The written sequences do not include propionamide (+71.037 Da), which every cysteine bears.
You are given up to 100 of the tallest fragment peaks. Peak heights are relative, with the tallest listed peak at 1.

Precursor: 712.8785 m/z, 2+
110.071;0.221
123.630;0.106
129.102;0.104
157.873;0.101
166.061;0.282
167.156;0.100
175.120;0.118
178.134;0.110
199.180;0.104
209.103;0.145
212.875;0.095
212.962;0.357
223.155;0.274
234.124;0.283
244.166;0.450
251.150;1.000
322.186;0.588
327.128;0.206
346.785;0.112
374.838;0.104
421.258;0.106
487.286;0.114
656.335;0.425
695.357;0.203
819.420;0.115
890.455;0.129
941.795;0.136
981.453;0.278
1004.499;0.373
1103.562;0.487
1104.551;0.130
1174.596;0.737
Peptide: LHAVNAEESSVLR, probability 99%
Calculated mass: 1423.7419 Da
Backbone bonds with an ion: 7 of 12
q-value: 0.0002
Protein match: Enoyl-CoA delta isomerase 2 (ECI2, F1MWY9)
Position in protein: 359-371
Stretches of unproven order: E7-L12
Peak identities: {"b2": 251.150, "y11": 1174.596, "b3": 322.186, "y10": 1103.562, "y12^2+": 656.335, "y9": 1004.499, "a2": 223.155, "Imm-H": 110.071, "int. HA": 209.103, "y8": 890.455, "y1": 175.120, "y7": 819.420, "b4": 421.258}

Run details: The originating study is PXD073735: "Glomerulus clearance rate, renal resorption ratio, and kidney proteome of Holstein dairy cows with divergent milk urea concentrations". Sample origin: Bos taurus. Sample conditions: strain: German Holstein; material: kidney cortex and medulla; medium: total mixed ration, 15% crude protein. Proteolysis was carried out with trypsin. Instrument = Q Exactive HF.